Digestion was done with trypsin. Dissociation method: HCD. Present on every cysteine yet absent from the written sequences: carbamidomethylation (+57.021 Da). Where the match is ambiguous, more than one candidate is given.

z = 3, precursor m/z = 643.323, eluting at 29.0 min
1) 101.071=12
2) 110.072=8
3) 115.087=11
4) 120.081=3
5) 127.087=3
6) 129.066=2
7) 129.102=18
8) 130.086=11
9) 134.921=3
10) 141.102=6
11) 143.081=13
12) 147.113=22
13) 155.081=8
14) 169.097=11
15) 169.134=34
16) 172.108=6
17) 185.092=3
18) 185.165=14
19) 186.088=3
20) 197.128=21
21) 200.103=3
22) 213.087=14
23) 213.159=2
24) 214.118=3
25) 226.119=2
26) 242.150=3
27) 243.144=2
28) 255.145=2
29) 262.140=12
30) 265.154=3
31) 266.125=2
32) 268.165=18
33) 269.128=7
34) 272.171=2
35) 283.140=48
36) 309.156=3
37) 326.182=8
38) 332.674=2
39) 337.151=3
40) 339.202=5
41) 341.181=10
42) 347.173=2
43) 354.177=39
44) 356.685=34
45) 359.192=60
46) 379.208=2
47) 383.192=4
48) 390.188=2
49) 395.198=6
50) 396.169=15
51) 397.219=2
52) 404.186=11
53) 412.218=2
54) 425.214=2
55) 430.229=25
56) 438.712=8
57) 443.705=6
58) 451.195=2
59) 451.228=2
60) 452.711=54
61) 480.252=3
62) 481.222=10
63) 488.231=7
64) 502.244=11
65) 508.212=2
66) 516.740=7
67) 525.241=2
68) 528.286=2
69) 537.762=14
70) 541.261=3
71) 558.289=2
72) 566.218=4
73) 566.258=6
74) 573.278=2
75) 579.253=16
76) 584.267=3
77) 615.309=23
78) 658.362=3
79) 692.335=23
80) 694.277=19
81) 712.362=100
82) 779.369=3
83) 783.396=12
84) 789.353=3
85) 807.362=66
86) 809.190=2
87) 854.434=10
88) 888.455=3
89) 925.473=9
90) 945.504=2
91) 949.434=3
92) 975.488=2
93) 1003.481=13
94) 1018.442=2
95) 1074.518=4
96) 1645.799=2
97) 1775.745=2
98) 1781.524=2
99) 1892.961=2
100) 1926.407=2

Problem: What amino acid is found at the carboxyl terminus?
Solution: It is lysine (K).

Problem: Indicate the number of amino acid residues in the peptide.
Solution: Peptide length = 20 residues.

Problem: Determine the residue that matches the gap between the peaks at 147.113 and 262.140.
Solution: The difference is 115.027, which corresponds to aspartate (D), residue mass 115.027.

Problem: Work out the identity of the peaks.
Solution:
147.113,y1 +K
262.140,y2 +D
359.192,y3 +P
430.229,y4 +A
558.289,y5 +Q
615.309,y6 +G
712.362,y7 +P
356.685,y7++
783.396,y8 +A
854.434,y9 +A
925.473,y10 +A
213.087,b2 +DP
566.218,b5 +SEH
694.277,b7 +GA
807.362,b8 +L
404.186,b8++
452.711,b9++ +P
1003.481,b10 +V
502.244,b10++
1074.518,b11 +A
537.762,b11++
573.278,b12++ +A
129.102,y1-H2O
130.086,y1-NH3
341.181,y3-H2O
412.218,y4-H2O
541.261,y5-NH3
789.353,b8-H2O
443.705,b9-H2O++
185.092,a2
779.369,a8
975.488,a10
115.087,int AA-CO
127.087,int PG-CO
129.066,int GA
141.102,int AP-CO
143.081,int AA
155.081,int PG
169.097,int AP
169.134,int PV-CO
172.108,int QA-CO
186.088,int GQ
197.128,int PV
200.103,int QA
214.118,int AAA
226.119,int APG
242.150,int GAL
266.125,int HGA
268.165,int PVA
283.140,int PGQ
339.202,int GALP
354.177,int APGQ
379.208,int HGAL
451.195,int PSEH
451.228,int PGQAP
508.212,int PSEHG
566.258,int PGQAPD
579.253,int PSEHGA
101.071,imm Q
110.072,imm H

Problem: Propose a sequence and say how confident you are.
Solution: DPSEHGALPVAAAPGQAPDK
Assignment confidence: high

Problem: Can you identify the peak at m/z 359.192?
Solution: At m/z 359.192 the ion is y3, which denotes the last 3 residues (PDK), charge 1+.

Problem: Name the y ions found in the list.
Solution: y1, y2, y3, y4, y5, y6, y7, y8, y9 and y10.